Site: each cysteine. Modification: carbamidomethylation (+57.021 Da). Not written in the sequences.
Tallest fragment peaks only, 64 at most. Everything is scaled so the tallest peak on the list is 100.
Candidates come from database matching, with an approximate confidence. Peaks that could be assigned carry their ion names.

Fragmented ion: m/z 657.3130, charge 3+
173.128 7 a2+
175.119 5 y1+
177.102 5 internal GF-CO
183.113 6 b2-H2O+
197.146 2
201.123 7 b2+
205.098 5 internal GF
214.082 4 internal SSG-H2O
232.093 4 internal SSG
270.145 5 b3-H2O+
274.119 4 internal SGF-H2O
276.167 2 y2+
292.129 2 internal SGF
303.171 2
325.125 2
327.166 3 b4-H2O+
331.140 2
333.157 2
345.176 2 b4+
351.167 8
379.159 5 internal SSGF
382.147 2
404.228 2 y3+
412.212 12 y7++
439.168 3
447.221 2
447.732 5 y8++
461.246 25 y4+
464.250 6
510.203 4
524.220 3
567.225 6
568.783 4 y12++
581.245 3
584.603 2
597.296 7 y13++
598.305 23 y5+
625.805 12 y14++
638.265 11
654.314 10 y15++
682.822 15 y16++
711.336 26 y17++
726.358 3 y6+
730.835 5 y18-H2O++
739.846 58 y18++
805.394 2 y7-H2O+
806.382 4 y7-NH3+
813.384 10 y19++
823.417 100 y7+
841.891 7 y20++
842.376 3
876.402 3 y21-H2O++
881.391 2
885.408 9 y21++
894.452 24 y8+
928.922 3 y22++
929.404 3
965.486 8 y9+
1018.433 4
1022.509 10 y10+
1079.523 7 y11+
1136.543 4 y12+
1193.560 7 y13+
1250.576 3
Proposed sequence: LSSGFGGGGGGGGGAAPQHGQTR
Probability correct: 99%
Elemental formula: C80H124N30O29
Theoretical neutral mass: 1968.9150 Da
Matched intensity: 87%
Cleavages seen: 22 of 22
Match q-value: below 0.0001
Protein: Uncharacterized protein (SMACR_06681, A0A8S8ZU66)
Protein positions: 310-332
Residues the ladder does not order: none

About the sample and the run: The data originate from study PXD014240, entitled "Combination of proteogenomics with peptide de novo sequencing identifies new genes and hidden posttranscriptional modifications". Organism: Sordaria macrospora. Conditions of this sample: strain: R19027 (wild type); genotype: wild type; genome: PRJNA391581; material: mycelium; time: 7 days; medium: BMM liquid medium; method: trypsin digestion, pH 8. Peptides were produced with trypsin as the protease.